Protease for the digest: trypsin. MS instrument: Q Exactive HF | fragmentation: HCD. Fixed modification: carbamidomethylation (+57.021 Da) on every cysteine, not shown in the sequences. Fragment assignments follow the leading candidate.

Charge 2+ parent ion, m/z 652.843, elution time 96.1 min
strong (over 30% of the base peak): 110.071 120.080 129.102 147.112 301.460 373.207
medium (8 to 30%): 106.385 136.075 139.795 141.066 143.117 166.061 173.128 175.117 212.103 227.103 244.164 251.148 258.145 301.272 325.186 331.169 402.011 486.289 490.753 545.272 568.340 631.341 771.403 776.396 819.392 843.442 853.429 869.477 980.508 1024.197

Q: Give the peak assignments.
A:
147.112	y1 +K
373.207	y3 +PE
486.289	y4 +L
843.442	y7 +IED
980.508	y8 +H
490.753	y8(2+)
141.066	b1 +[Carbamyl]-P
212.103	b2 +A
325.186	b3 +L
819.392	b7
129.102	y1-H2O
258.145	y2-H2O
227.103	internal PE
251.148	internal LH
110.071	imm(H)

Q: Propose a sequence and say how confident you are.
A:
* [Carbamyl]-PALHIEDLPEK [85%]

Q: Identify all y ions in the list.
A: y1, y3, y4, y7 and y8.